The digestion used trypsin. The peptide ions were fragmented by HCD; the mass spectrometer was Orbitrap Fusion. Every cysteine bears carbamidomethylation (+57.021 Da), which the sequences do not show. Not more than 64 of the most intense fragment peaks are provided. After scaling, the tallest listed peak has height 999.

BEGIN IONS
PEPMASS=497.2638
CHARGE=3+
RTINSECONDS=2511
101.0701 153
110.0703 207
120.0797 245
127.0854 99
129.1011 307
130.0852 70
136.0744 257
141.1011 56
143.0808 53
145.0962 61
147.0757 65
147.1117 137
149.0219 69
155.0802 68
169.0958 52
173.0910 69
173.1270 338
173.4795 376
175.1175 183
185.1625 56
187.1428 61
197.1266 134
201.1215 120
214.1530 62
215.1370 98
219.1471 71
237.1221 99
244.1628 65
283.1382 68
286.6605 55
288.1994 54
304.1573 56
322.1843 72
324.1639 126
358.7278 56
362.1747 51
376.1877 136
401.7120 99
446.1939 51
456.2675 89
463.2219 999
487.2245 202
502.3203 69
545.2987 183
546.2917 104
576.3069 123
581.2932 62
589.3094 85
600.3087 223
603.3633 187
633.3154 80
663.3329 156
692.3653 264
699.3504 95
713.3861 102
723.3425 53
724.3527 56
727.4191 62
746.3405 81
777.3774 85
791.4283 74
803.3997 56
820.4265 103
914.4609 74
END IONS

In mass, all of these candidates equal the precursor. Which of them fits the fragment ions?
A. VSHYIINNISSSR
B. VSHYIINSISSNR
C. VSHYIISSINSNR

Which one? B, VSHYIINSISSNR. The b and y ions that match come to 7 for A, 11 for B and 7 for C.

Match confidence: high, 99%
What each peak is:
m/z 110.0703: imm H
m/z 136.0744: imm Y
m/z 169.0958: b2-18
m/z 175.1175: y1
m/z 324.1639: b3
m/z 376.1877: y3
m/z 446.1939: y4-17
m/z 463.2219: y4
m/z 487.2245: b4
m/z 576.3069: y5
m/z 600.3087: b5
m/z 663.3329: y6
m/z 713.3861: b6
m/z 777.3774: y7
m/z 914.4609: b8